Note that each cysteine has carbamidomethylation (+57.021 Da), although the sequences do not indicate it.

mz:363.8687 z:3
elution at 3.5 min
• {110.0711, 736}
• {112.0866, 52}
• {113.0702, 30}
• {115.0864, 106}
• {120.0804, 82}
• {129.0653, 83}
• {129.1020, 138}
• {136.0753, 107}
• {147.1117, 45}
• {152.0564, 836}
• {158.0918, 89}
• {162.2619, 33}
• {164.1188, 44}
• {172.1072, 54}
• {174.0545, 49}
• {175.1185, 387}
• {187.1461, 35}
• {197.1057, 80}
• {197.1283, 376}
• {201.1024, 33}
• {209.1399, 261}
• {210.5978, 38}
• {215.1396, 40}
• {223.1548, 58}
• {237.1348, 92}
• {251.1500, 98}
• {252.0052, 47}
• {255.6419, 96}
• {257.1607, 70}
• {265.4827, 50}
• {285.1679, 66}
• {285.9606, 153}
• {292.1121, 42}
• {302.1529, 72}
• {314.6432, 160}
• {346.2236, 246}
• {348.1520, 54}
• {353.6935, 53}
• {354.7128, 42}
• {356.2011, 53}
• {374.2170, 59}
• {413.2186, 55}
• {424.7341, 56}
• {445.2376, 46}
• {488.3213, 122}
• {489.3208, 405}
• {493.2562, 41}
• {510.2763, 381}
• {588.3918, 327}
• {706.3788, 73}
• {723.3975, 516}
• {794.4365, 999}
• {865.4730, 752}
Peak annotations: imm. H 110.0711 | imm. R-NH3 112.0866 | internal AG 129.0653 | y1-NH3 158.0918 | y1 175.1185 | a2 197.1283 | y4++ 255.6419 | y7+++ 265.4827 | internal AGR 285.1679 | y6-NH3++ 353.6935 | internal AAGR 356.2011 | y4 510.2763 | y6-NH3 706.3788 | y6 723.3975 | y7 794.4365 | y8 865.4730
Proposed sequence: [Gln->pyro-Glu]-QLAAGRPHTR (secure, 99%)
Molecular formula: C46H76N18O13; Cleavages seen: 5 of 9; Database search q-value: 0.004; Observed mass: 1088.584 Da; Order not fixed by the main ion series: Q1-L2, G5-R6, P7-T9

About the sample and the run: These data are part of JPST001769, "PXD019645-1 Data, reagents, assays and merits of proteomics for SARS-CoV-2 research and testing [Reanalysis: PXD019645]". The proteins had been digested by trypsin. Measured on Orbitrap Fusion Lumos.